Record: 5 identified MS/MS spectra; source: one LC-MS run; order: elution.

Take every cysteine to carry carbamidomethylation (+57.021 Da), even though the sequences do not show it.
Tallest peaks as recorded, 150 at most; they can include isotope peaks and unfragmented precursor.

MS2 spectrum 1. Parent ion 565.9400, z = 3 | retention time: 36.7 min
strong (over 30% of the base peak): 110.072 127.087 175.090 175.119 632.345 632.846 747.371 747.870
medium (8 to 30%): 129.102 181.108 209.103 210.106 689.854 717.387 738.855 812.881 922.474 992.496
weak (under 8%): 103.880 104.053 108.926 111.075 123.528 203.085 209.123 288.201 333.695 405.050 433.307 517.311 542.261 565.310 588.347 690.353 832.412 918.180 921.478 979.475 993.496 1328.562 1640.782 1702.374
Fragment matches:
175.119: y1 +R
288.201: y2 +L
517.311: y4 +TQ
588.347: y5 +A
717.387: y6 +E
832.412: y7 +D
979.475: y8 +F
632.345: y10 2+ +KR
689.854: y11 2+ +D
747.371: y12 2+ +D
812.881: y13 2+ +M
542.261: y13 3+
203.085: b2 +AM
738.855: y12-NH3 2+
175.090: a2
104.053: immonium M
632.846: y10 2+ 13C
690.353: y11 2+ 13C
747.870: y12 2+ 13C
Suggested sequence: AMDDKRFDEATQLR
Estimated confidence: 99%

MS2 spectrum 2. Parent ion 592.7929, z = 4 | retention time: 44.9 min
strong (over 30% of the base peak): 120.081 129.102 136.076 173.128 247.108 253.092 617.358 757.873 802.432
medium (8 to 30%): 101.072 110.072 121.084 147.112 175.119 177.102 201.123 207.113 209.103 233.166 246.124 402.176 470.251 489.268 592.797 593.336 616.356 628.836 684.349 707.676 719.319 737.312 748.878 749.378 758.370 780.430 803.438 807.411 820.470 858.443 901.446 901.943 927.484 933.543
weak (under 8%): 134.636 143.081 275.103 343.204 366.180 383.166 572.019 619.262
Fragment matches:
147.112: y1 +K
489.268: y4 +DNI
617.358: y5 +K
780.430: y6 +Y
927.484: y7 +F
628.836: y10 2+ +SNK
757.873: y12 2+ +EE
807.411: y13 2+ +V
901.446: y15 2+ +ST
129.102: y1-H2O
684.349: y11-H2O 2+
748.878: y12-H2O 2+
275.103: b2-NH3
402.176: b4-H2O
737.312: b7-H2O
101.072: a1
173.128: int TV-CO
201.123: int TV
120.081: immonium F
136.076: immonium Y
121.084: immonium F 13C
749.378: y12-H2O 2+ 13C
758.370: y12 2+ 13C
901.943: y15 2+ 13C
Suggested sequence: QYAGFSTVEESNKFYKDNIK
Estimated confidence: 90%

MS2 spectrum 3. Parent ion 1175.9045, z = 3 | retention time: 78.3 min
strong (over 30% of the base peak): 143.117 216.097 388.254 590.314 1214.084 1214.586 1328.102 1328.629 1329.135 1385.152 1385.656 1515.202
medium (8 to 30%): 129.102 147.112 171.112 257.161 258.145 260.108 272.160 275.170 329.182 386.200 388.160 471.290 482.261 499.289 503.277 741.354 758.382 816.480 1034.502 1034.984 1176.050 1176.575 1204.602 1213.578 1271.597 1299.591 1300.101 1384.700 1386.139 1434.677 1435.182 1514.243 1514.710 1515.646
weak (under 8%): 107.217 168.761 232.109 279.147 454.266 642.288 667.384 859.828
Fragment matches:
147.112: y1 +K
275.170: y2 +Q
388.254: y3 +L
503.277: y4 +D
590.314: y5 +S
816.480: y7 +LL
1204.602: y10 +WSD
1034.502: y18 2+
1213.578: y22 2+
171.112: b2 +GI
272.160: b3 +T
386.200: b4 +N
499.289: b5 +L
758.382: b7 +CV
129.102: y1-H2O
257.161: y2-H2O
258.145: y2-NH3
482.261: b5-NH3
642.288: b6-NH3
741.354: b7-NH3
143.117: a2
471.290: a5
329.182: int ITN
Suggested sequence: GITNLCVIGGDGSLTGADTFRSEWSDLLSDLQK
Estimated confidence: 90%

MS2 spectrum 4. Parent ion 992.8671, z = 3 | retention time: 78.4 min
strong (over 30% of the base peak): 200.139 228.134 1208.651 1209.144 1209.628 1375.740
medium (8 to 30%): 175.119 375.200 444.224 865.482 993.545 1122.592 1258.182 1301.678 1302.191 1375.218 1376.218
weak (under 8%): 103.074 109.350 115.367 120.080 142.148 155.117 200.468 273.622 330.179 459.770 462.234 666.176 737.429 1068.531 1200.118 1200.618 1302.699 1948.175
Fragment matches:
175.119: y1 +R
737.429: y6
865.482: y8 +GA
1122.592: y10 +EQ
1208.651: y21 2+
1258.182: y22 2+ +V
1301.678: y23 2+ +S
1375.218: y24 2+ +F
228.134: b2 +NI
375.200: b3 +F
462.234: b4 +S
1200.118: y21-NH3 2+
444.224: b4-H2O
200.139: a2
120.080: immonium F
1200.618: y21-NH3 2+ 13C
1209.144: y21 2+ 13C
1302.191: y23 2+ 13C
1302.699: y23 2+ 13C2
Suggested sequence: NIFSVPEIVRETQDLIEQGALLQAHR
Estimated confidence: 90%

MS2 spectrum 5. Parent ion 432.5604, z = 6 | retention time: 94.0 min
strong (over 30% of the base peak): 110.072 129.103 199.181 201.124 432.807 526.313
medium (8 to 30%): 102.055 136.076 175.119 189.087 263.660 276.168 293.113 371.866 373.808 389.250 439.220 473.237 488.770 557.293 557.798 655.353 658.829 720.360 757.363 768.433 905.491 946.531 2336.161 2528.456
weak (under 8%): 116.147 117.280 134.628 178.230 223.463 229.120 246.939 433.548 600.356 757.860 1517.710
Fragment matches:
175.119: y1 +R
276.168: y2 +T
389.250: y3 +I
526.313: y4 +H
263.660: y4 2+
655.353: y5 +E
768.433: y6 +L
905.491: y7 +H
488.770: y8 2+ +A
557.293: y9 2+ +H
371.866: y9 3+
439.220: y11 3+ +SD
946.531: b8
757.363: y13-H2O 2+
199.181: a2
189.087: int TS
201.124: int ID-CO
229.120: int ID
293.113: int YE
102.055: immonium E
110.072: immonium H
136.076: immonium Y
557.798: y9 2+ 13C
757.860: y13-H2O 2+ 13C
Suggested sequence: ILAKYEIDLDTSDHAHLEHITR
Estimated confidence: 99%

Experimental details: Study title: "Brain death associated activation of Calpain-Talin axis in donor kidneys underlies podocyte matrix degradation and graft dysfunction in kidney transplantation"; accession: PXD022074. The biological material was derived from Homo sapiens. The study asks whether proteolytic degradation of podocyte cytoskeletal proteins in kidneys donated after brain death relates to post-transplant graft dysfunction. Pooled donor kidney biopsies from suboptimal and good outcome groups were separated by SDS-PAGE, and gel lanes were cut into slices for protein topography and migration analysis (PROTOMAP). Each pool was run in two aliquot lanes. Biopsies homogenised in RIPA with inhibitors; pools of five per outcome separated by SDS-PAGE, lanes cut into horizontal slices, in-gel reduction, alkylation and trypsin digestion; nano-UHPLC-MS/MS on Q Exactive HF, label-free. Sample details: run type: fraction series; material: kidney cortex biopsy, pooled; fraction: gel slice 09. Cleaved with trypsin. Instrument for these spectra: Q Exactive HF.